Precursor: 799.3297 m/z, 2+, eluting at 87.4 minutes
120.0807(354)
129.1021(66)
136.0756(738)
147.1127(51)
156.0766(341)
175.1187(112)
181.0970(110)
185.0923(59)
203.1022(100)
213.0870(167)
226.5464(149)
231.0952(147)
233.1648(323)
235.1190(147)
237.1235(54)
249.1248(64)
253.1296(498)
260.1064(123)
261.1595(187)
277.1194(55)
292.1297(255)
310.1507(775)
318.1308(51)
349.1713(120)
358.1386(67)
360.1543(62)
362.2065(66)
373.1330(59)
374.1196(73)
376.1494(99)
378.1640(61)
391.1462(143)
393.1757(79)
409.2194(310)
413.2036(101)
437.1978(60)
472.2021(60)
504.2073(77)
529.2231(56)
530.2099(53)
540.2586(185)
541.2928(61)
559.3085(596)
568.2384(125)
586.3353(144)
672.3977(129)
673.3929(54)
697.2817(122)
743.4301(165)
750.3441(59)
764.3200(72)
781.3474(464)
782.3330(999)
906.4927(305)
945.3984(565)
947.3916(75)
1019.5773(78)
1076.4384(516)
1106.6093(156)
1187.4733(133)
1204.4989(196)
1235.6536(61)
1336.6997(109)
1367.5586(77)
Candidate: ETYQMFTEMMMR
Confidence in the match: very strong, 99%
Alternatives: none found
Modifications: none
Formula: C67H104N16O21S4
Mass error: +0.2 ppm
Bond coverage: 8 of 11
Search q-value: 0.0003
From protein: Protein translocase subunit SecA (secA, H9UDU6)
Protein positions: 798-809
Stretches of unproven order: E1-T2, F6-T7
Peak assignments: 175.1187 is y1, 437.1978 is y3, 568.2384 is y4, 697.2817 is y5, 945.3984 is y7, 1076.4384 is y8, 1204.4989 is y9, 1367.5586 is y10, 231.0952 is b2, 530.2099 is y8-17^2, 1187.4733 is y9-17, 213.0870 is b2-18, 376.1494 is b3-18, 504.2073 is b4-18, 203.1022 is a2, 360.1543 is internal FTE-18, 378.1640 is internal FTE, 393.1757 is internal TYQ, 120.0807 is immonium F, 136.0756 is immonium Y
Apparently also in the isolation window: LFTESIYALPLSDK, charge 2, m/z 798.93; its peaks: 147.1127 is y1, 261.1595 is b2, 349.1713 is y3, 362.2065 is b3, 559.3085 is y5, 743.4301 is y7, 906.4927 is y8, 1019.5773 is y9, 1106.6093 is y10, 1235.6536 is y11, 1336.6997 is y12

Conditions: Sample species: Fervidobacterium pennivorans DSM 9078. Recorded for this sample: strain: DSM 9078; genome: CP003260. The proteins were cleaved with trypsin. Acquisition instrument: Orbitrap Exploris 480.